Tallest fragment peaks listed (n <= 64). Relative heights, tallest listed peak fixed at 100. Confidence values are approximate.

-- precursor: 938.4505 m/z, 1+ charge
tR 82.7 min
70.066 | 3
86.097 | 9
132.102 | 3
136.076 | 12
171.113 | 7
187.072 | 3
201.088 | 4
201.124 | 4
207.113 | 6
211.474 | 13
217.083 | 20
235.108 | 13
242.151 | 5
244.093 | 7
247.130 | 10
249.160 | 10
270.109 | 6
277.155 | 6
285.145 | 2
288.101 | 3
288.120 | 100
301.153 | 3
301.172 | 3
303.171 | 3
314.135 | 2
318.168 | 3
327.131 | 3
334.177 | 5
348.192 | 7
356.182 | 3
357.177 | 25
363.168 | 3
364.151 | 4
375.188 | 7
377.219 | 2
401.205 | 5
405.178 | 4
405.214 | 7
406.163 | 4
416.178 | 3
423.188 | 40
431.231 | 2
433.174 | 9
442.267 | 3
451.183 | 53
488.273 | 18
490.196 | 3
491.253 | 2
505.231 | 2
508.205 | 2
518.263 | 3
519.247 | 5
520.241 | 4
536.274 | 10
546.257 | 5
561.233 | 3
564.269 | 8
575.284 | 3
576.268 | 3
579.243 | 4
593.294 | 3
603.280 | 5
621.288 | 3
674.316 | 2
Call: SEAYIGADI
Match probability: 99%
Runners-up: none found
PTMs: none; Calculated monoisotopic mass: 937.4393 Da; Share of listed intensity explained: 79%; Bonds covered: 7 of 8; Organism: Homo sapiens
Fragment ions: {"Imm-L/I": 86.097, "y1": 132.102, "Imm-Y": 136.076, "internal-IG": 171.113, "internal-AD": 187.072, "internal-EA": 201.088, "internal-AY-CO": 207.113, "b2": 217.083, "internal-AY": 235.108, "internal-IGA": 242.151, "internal-GAD": 244.093, "y2": 247.130, "internal-YI-CO": 249.160, "internal-YI": 277.155, "b3": 288.120, "y3": 318.168, "internal-YIG": 334.177, "internal-AYI": 348.192, "y4-H2O": 357.177, "internal-EAY": 364.151, "y4": 375.188, "internal-AYIG": 405.214, "a4": 423.188, "b4-H2O": 433.174, "b4": 451.183, "y5": 488.273, "a5": 536.274, "b5-H2O": 546.257, "b5": 564.269, "a6": 593.294, "b6-H2O": 603.280, "b6": 621.288, "b7-H2O": 674.316}

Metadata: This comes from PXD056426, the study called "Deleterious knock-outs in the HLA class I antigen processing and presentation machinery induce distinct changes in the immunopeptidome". Sample source (organism): Homo sapiens. Conditions of this sample: strain: HAP1; material: cultured cells; extract: HLA class I immunopeptides (W6/32 immunoprecipitation). Prep note: protease digestion skipped. Setup: Q Exactive HF, HCD.